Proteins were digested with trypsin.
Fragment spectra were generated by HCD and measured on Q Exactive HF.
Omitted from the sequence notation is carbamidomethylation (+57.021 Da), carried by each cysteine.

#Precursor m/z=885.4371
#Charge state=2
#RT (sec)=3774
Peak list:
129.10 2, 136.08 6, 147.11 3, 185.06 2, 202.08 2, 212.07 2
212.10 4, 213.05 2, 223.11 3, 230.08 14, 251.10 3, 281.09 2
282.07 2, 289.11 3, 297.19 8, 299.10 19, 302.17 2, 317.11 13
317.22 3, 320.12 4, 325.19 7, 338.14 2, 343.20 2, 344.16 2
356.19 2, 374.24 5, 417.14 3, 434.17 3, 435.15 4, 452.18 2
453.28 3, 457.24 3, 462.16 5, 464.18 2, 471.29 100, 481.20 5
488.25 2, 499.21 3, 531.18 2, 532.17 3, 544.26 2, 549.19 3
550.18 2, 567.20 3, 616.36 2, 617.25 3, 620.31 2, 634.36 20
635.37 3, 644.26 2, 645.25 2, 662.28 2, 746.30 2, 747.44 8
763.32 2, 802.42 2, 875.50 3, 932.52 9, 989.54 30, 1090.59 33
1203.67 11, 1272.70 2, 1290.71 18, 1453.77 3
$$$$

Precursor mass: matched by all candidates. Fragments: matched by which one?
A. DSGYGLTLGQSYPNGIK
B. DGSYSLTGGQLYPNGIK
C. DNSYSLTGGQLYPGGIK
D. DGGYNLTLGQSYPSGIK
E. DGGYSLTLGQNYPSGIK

Answer: C

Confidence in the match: 99%
Peak assignments:
147.11  y1
317.22  y3
374.24  y4
471.29  y5
634.36  y6
747.44  y7
875.50  y8
932.52  y9
989.54  y10
1090.59  y11
1203.67  y12
1290.71  y13
1453.77  y14
230.08  b2
317.11  b3
567.20  b5
129.10  y1-H2O
1272.70  y13-H2O
212.07  b2-H2O
213.05  b2-NH3
299.10  b3-H2O
462.16  b4-H2O
549.19  b5-H2O
550.18  b5-NH3
662.28  b6-H2O
763.32  b7-H2O
202.08  a2
289.11  a3
212.10  int(PGG)
223.11  int(SY-CO)
251.10  int(SY)
302.17  int(SLT)
320.12  int(SYS-H2O)
325.19  int(PGGI)
338.14  int(SYS)
344.16  int(TGGQ)
356.19  int(GGQL)
452.18  int(NSYS)
136.08  imm(Y)